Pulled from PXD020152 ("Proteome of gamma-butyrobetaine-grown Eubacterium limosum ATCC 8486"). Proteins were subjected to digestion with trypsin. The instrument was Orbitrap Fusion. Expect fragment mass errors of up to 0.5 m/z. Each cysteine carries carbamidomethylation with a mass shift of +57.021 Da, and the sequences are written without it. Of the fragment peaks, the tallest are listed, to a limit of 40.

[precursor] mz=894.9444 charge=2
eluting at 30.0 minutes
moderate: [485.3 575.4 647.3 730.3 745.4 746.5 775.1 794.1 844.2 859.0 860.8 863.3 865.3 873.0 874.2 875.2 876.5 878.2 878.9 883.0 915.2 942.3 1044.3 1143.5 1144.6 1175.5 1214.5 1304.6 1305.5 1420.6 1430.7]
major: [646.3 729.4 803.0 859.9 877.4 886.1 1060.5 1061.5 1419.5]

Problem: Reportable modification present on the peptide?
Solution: No, nothing to report.

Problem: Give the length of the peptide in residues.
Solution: Peptide length = 16 residues.

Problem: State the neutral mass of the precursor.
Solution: From (m/z − 1.00728) × 2 we get 1787.874 Da.

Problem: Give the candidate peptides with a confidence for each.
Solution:
1. AIGKDEDWEVATDALR	99%

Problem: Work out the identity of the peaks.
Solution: b5+ 485.3 | y5+ 575.4 | y6+ 646.3 | y6+ iso1 647.3 | b7+ 729.4 | b7+ iso1 730.3 | y7+ 745.4 | y7+ iso1 746.5 | y14++ 803.0 | y8+ 874.2 | y8+ iso1 875.2 | prec-H2O++ 886.1 | b8+ 915.2 | b9+ 1044.3 | y9+ 1060.5 | b10+ 1143.5 | y10+ 1175.5 | b11+ 1214.5 | y11+ 1304.6 | y12+ 1419.5 | y12+ iso1 1420.6 | b13+ 1430.7

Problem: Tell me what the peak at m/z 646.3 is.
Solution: The ion at m/z 646.3 is y6+, corresponding to the last 6 residues (ATDALR), charge 1+.